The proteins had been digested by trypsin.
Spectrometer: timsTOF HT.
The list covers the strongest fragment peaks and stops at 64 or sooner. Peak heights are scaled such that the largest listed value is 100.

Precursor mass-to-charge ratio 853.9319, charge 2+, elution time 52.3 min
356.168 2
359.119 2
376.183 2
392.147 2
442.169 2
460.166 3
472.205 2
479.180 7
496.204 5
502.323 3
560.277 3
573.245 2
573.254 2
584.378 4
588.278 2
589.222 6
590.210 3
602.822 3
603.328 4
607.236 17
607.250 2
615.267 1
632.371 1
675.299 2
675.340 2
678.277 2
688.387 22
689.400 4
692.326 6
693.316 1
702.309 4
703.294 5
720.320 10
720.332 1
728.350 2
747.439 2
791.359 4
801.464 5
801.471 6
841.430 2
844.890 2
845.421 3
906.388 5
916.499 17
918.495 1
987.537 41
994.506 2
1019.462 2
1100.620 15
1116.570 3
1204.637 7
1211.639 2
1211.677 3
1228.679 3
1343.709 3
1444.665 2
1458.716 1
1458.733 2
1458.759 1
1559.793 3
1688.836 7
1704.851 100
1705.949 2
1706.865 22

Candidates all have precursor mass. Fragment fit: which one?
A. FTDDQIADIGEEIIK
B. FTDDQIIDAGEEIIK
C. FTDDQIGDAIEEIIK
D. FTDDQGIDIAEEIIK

Best fit: A

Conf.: 0.99
Peaks accounted for: 502.323 is y4+, 688.387 is y6+, 801.471 is y7+, 916.499 is y8+, 987.537 is y9+, 1100.620 is y10+, 1228.679 is y11+, 1343.709 is y12+, 1458.733 is y13+, 1559.793 is y14+, 479.180 is b4+, 607.236 is b5+, 720.320 is b6+, 791.359 is b7+, 906.388 is b8+, 1019.462 is b9+, 589.222 is b5-H2O+, 590.210 is b5-NH3+, 702.309 is b6-H2O+, 703.294 is b6-NH3+, 692.326 is a6+, 845.421 is precursor-NH3++, 359.119 is internal DDQ, 460.166 is internal TDDQ, 472.205 is internal DDQI